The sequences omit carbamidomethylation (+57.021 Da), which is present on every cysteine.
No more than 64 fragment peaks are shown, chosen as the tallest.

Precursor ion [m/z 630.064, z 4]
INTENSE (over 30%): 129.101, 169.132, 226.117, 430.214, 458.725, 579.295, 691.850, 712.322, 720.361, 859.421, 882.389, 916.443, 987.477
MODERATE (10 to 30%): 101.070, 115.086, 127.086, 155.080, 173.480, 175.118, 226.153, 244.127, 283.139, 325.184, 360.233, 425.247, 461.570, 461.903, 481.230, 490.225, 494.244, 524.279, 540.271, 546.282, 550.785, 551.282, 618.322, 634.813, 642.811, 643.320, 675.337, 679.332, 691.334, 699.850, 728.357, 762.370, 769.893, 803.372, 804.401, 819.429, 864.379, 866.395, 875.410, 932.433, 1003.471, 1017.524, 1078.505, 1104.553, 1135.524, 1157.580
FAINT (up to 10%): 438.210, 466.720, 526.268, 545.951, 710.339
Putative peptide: GDAGPKGEP[+15.9949]GPVGPQGLAGPSGEEGKR (leaning)
Precursor neutral mass: 2516.227 Da
Interpreted peaks: 101.070 -> Imm-Q | 127.086 -> int. GP-28 | 155.080 -> int. GP | 175.118 -> y1 | 226.117 -> int. PQ | 226.153 -> int. PK | 283.139 -> b7-18^2+ | 360.233 -> y3 | 430.214 -> y8^2+ | 458.725 -> y9^2+ | 461.570 -> y14^3+ | 461.903 -> y14^3+ isotope | 490.225 -> b11^2+ | 494.244 -> y10^2+ | 524.279 -> int. PQGLAG | 545.951 -> y17^3+ | 546.282 -> y17^3+ isotope | 550.785 -> y11^2+ | 551.282 -> y11^2+ isotope | 579.295 -> y12^2+ | 618.322 -> y5 | 634.813 -> y13-17^2+ | 643.320 -> y13^2+ | 675.337 -> y6 | 691.850 -> y14^2+ | 712.322 -> b8 | 720.361 -> y15^2+ | 762.370 -> y7 | 769.893 -> y16^2+ | 859.421 -> y8 | 864.379 -> b10-18 | 882.389 -> b10 | 916.443 -> y9 | 987.477 -> y10 | 1078.505 -> b12 | 1135.524 -> b13 | 1157.580 -> y12

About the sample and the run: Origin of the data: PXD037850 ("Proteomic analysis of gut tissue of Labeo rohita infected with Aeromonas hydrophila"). Sample source (organism): Labeo rohita. Conditions of this sample: material: intestine tissue; treatment: vehicle (PBS injection); time: 48 hours post infection. Cleaved with trypsin. The peptide ions were fragmented by HCD; the mass spectrometer was Orbitrap Fusion.